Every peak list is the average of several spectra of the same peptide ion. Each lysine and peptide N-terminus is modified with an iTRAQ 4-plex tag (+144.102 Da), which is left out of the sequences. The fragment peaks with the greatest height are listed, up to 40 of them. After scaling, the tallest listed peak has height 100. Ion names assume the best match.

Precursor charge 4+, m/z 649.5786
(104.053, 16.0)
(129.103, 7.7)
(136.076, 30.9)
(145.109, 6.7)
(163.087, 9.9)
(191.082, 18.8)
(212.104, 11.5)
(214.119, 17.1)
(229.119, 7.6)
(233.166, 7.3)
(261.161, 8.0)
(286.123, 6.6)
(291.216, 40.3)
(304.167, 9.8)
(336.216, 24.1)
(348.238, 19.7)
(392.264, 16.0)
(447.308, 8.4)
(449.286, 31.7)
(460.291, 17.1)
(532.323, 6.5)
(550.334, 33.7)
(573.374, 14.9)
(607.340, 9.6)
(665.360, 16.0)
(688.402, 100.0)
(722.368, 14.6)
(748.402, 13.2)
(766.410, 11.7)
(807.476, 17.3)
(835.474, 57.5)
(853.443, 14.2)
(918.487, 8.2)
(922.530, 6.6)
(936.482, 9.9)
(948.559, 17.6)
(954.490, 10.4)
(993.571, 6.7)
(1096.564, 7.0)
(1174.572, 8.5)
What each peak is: y1 +K 291.216; y2 +T 392.264; y3 +G 449.286; y4 +T 550.334; y5 +D 665.360; y6 +T 766.410; y7 +S 853.443; y8 +T 954.490; y10 +GY 1174.572; b3 +TTL 460.291; b4 +L 573.374; b5 +D 688.402; b6 +F 835.474; b7 +I 948.559; y4-H2O 532.323; y6-H2O 748.402; y8-H2O 936.482; a6 807.476; GGP internal 212.104; LD internal 229.119; FI-CO internal 233.166; FI internal 261.161; GPM internal 286.123; imm M 104.053; imm Y 136.076; cleaved tag 145.109
Call: TTLLDFIMGGPMGYTSTDTGTK
Estimated confidence: near certain, 99%
Calculated monoisotopic mass: 2594.2852 Da | Intensity explained: 76% | Cleavages seen: 14 of 21

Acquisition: organism=Plasmodium falciparum. The spectra were recorded with HCD fragmentation.